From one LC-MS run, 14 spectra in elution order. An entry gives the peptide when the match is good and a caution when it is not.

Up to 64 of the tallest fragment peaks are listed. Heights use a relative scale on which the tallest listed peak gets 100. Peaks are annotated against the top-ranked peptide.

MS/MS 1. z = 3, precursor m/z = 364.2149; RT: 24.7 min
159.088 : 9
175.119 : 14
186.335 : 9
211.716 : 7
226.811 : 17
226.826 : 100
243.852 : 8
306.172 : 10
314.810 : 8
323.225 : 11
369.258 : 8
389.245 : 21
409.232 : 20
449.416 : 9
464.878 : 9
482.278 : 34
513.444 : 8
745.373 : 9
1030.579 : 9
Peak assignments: -
Assignment: unidentified

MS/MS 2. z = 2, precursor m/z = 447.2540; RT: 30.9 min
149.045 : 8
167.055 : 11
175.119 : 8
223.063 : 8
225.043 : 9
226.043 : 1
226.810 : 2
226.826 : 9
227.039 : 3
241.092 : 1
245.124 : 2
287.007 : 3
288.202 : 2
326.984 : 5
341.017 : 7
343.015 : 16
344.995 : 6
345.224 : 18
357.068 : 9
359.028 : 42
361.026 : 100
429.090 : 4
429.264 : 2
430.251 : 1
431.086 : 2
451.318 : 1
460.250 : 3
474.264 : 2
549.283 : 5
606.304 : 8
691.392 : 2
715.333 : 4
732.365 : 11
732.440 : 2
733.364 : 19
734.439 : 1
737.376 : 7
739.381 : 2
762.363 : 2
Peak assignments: -
Assignment: no reliable match

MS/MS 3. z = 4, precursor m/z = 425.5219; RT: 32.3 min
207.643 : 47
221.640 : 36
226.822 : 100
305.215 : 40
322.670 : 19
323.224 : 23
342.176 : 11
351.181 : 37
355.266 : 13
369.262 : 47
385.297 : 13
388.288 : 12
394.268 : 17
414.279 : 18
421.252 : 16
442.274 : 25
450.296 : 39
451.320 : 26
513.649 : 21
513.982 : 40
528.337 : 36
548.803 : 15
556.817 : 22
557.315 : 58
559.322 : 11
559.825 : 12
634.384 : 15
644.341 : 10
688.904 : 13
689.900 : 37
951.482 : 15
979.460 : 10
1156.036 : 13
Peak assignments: -
Assignment: unknown

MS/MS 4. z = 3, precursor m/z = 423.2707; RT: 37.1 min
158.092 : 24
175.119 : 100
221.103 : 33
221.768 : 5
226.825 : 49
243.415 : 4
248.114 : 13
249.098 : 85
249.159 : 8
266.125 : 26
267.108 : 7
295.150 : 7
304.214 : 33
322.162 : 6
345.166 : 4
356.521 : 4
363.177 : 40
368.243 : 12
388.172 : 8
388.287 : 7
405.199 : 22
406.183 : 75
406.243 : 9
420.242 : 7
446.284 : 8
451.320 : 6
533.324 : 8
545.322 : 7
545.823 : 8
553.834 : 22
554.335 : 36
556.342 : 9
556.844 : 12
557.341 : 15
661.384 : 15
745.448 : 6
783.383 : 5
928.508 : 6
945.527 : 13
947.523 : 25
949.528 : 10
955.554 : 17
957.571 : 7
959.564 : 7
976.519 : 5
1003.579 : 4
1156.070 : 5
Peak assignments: -
Assignment: not identified

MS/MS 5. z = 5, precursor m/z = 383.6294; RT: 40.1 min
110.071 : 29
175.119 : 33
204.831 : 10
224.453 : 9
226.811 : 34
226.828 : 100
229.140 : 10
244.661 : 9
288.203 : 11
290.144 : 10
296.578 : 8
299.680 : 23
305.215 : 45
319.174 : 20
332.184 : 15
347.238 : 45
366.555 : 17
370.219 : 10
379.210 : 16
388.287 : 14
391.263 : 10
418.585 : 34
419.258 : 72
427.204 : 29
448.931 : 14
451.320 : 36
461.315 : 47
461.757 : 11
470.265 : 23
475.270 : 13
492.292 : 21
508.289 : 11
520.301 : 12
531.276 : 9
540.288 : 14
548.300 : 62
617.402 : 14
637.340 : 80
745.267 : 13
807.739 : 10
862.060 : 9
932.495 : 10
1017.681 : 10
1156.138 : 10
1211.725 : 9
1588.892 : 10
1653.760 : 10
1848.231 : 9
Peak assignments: -
Assignment: no peptide assigned

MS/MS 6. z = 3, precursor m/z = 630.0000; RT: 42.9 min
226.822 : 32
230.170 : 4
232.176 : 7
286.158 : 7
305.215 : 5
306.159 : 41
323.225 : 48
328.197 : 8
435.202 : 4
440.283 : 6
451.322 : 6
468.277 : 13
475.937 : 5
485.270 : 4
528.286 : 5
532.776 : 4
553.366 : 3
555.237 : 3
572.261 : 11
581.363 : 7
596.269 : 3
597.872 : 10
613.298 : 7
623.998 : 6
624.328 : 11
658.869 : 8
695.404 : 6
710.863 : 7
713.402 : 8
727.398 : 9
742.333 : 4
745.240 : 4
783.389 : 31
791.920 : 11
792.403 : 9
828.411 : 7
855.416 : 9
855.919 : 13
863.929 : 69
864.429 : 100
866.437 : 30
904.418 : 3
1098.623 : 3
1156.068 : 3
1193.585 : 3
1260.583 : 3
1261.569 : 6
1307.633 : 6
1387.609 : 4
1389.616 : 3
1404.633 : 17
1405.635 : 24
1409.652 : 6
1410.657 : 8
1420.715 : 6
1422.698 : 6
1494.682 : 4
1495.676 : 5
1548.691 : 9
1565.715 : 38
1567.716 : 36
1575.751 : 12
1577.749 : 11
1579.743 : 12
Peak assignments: -
Assignment: no reliable match

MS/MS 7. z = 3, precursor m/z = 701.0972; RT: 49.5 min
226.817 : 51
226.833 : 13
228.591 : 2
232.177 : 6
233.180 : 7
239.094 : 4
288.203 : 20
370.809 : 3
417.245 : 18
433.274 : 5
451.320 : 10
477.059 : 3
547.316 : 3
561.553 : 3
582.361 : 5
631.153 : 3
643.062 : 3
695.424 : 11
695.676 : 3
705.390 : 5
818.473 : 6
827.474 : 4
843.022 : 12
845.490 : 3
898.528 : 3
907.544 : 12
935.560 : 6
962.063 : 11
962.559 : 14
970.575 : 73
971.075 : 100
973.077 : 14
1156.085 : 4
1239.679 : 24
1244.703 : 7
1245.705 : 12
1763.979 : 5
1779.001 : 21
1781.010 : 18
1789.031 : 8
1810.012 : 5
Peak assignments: -
Assignment: unknown

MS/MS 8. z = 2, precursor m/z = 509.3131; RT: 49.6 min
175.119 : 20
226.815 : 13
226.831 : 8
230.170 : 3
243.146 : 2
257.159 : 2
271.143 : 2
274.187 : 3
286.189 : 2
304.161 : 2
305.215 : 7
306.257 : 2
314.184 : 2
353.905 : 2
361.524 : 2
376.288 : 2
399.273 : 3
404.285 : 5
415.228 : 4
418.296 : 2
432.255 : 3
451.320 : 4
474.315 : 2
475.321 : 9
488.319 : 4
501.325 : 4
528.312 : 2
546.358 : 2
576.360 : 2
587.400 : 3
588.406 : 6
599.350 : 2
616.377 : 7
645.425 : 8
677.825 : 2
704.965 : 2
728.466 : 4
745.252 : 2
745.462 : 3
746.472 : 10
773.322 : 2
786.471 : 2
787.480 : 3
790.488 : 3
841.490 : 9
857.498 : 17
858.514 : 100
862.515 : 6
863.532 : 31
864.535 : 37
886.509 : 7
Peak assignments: -
Assignment: no peptide assigned

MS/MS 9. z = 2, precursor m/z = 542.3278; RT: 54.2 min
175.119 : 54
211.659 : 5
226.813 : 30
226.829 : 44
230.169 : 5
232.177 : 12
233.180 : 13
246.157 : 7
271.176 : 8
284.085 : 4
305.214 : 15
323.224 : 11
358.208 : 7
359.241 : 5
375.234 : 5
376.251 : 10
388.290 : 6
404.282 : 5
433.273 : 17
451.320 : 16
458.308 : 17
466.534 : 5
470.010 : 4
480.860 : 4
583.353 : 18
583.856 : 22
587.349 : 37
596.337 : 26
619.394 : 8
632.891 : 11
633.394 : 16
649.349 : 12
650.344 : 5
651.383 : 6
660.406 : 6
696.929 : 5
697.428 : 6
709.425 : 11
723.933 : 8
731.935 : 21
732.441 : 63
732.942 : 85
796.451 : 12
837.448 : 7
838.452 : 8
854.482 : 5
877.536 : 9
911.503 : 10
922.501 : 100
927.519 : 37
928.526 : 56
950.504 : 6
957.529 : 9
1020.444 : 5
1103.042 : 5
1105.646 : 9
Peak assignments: -
Assignment: unassigned

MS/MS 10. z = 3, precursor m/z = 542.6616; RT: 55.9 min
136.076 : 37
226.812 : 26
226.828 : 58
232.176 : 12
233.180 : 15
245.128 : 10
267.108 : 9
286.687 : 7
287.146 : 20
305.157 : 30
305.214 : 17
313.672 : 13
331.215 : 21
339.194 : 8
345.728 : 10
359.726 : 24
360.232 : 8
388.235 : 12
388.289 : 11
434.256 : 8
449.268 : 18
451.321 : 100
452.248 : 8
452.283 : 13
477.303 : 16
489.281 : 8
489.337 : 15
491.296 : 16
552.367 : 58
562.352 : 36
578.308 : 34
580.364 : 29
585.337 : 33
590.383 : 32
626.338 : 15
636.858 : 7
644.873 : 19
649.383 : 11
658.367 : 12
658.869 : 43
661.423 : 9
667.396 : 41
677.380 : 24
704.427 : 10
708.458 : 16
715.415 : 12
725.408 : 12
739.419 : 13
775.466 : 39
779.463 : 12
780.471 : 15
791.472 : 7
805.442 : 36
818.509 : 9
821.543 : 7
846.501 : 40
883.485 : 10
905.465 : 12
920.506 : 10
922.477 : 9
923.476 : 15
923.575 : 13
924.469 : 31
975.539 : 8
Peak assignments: tag ion 305.214 | y_1 451.321 | b_2 477.303 | y_2-H2O 562.352 | y_2 580.364 | b_3 590.383 | y_3-H2O 649.383 | b_4 661.423 | y_3 667.396 | b_6 775.466 | y_4 780.471 | a_7 818.509 | b_7 846.501
Assignment: [+304.2071]-TALAGGAISEK[+304.2071] 0.99
PTMs: a TMTpro tag on the N-terminus and a TMTpro tag on K11 | Protein match: Uncharacterized protein (Bd2329, Q6MKQ6)

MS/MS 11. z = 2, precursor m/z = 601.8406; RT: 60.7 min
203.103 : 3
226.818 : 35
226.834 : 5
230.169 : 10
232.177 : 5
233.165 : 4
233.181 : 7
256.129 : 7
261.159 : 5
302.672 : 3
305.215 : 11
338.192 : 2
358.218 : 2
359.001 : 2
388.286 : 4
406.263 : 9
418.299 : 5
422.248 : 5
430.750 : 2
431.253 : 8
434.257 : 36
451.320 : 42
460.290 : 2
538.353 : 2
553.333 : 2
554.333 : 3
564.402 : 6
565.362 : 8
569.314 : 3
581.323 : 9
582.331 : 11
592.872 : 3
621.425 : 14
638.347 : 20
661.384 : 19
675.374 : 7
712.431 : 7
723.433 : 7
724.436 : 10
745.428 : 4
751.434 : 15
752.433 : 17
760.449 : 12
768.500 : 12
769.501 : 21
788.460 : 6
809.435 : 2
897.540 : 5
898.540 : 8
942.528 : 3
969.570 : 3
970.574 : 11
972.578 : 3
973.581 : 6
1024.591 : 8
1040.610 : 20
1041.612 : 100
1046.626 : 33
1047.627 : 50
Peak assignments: -
Assignment: unknown

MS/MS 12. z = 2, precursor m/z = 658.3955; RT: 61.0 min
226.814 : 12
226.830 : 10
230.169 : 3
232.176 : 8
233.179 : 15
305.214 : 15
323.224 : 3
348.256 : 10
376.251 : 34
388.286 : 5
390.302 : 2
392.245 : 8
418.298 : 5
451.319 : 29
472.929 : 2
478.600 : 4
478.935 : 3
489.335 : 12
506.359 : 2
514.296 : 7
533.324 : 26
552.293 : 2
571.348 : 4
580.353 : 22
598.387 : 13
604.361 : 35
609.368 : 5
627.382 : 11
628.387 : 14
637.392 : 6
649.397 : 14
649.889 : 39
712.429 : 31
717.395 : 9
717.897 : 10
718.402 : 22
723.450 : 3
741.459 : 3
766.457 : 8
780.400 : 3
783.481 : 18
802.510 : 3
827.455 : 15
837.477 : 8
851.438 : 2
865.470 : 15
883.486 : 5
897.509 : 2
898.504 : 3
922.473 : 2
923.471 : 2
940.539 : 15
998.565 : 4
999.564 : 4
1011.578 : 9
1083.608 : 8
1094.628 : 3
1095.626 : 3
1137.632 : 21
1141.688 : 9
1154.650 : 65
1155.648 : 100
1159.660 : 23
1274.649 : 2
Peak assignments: -
Assignment: no confident match

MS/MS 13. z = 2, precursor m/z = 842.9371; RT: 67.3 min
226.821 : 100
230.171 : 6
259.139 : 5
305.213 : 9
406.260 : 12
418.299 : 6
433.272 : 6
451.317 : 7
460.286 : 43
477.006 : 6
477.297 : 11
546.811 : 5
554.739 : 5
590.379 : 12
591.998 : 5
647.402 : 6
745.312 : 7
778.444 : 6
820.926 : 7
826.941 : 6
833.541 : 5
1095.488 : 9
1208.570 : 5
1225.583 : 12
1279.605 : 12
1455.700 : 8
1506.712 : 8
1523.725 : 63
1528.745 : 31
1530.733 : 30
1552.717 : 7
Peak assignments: y_2-NH3 259.139 | tag ion 305.213 | b_1 406.260 | y_4 460.286 | b_2 477.297 | b_3 590.379 | b_4 647.402 | b_5 778.444 | y_10 1095.488 | y_11 1208.570 | b_9 1225.583 | y_12 1279.605
Assignment: [+304.2071]-TALGMSMNDLATR 0.98
PTMs: a TMTpro tag on the N-terminus | Protein match: Transcriptional regulator (Bd1706, Q6MMD0)

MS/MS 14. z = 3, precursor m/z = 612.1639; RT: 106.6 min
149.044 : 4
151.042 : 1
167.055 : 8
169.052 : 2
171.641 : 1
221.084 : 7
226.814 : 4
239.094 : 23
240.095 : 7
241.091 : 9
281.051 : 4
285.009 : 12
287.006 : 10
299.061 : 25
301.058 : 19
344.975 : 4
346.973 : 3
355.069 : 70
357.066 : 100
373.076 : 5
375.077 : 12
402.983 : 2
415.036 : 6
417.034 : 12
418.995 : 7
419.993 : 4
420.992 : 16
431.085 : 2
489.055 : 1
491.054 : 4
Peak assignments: -
Assignment: not identified

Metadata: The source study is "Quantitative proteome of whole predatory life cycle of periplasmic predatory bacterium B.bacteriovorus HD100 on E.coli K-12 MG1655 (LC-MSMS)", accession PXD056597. The sample was prepared from Bdellovibrio bacteriovorus HD100. Conditions of this sample: strain: HD100 and K-12 MG1655; material: cell pellet; genotype: wild type; medium: Ca/HEPES buffer. Proteolysis: trypsin. Data acquired on Orbitrap Fusion Lumos.